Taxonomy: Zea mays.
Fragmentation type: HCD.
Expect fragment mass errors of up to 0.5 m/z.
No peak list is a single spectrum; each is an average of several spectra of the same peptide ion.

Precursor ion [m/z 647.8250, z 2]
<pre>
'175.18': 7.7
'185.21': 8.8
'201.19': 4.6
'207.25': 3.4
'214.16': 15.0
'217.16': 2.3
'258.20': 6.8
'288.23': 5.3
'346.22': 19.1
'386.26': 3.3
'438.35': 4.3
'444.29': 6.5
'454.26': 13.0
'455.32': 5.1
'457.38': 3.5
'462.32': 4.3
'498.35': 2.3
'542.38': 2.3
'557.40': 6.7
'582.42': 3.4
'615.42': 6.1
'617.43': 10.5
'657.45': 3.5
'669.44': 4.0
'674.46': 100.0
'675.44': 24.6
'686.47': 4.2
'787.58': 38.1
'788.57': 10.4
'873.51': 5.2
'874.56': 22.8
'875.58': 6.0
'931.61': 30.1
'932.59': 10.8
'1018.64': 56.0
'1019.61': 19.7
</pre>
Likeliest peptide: EFSGSLGNVAWK - 0.99
Modifications: none
Chemical formula: C59H87N15O18
Theoretical neutral mass: 1293.6354 Da
Explained intensity: 76%
Cleavages seen: 6 of 11
Residues the ladder does not order: E1-F2, N8-K12
Ion assignments:
674.46 y6+
1018.64 y10+
787.58 y7+
931.61 y9+
675.44 y6+ 13C
874.56 y8+
1019.61 y10+ 13C
346.22 b3-H2O+
932.59 y9+ 13C
617.43 y5+
788.57 y7+ 13C
875.58 y8+ 13C
873.51 b9-H2O+
657.45 y6-NH3+
457.38 y9-H2O++
386.26 y3-H2O+